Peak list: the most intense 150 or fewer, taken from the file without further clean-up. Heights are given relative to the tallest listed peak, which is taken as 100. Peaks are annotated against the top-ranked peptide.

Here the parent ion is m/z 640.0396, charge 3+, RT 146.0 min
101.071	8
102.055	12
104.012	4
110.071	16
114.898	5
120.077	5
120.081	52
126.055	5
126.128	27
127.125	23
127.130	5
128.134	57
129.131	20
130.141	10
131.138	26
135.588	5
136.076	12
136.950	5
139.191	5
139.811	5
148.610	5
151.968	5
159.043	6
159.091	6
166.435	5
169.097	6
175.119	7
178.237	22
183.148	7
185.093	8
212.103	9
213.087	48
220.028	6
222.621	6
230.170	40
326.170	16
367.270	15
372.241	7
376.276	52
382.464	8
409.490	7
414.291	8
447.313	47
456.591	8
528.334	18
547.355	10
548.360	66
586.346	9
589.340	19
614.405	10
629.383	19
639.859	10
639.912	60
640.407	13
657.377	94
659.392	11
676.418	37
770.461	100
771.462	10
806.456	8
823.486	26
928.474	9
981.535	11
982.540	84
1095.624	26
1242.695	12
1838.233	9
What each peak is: 376.276 = y1 +K[TMT6plex], 447.313 = y2 +A, 548.360 = y3 +T, 676.418 = y4 +Q, 823.486 = y5 +F, 414.291 = b2 +[TMT6plex]-LA, 528.334 = b3 +N, 657.377 = b4 +E, 770.461 = b5 +L, 982.540 = b7 +PD, 1095.624 = b8 +L, 1242.695 = b9 +F, 659.392 = y4-NH3, 806.456 = y5-NH3, 629.383 = a4, 185.093 = int(PD-CO), 213.087 = int(PD), 326.170 = int(LPD), 101.071 = immonium Q, 102.055 = immonium E, 120.081 = immonium F, 230.170 = cleaved tag, 126.128 = reporter, 127.125 = reporter, 127.130 = reporter, 128.134 = reporter, 129.131 = reporter, 130.141 = reporter, 131.138 = reporter, 771.462 = b5+i
Peptide matches:
1) [TMT6plex]-LANELPDLFQTAK[TMT6plex]	high
Modified residues: a TMT 6/10/11-plex tag on the N-terminus and a TMT 6/10/11-plex tag on K13
Elemental formula: C82[13C]8H146N18[15N]2O25
Monoisotopic mass: 1917.0977 Da
Error: -0.4 ppm
Intensity explained: 73%
Cleavages seen: 10 of 12
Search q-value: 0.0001
Protein's organism: Felis catus
Residues the ladder does not order: L1-A2, P6-D7

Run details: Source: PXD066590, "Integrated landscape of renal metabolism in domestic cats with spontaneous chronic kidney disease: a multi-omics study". The biological source of the sample is Felis catus. Tissue bead-beaten in RIPA, spiked with beta-lactoglobulin, reduced, alkylated, acetone precipitated, trypsin/Lys-C digested, TMT 6-plex labelled, pooled, RP and SCX cleaned; nanoLC-MS/MS on Orbitrap Fusion Lumos, three injections per TMT set. The sample: material: kidney medulla. The protein sample was treated with trypsin for digestion. Which instrument? Orbitrap Fusion Lumos.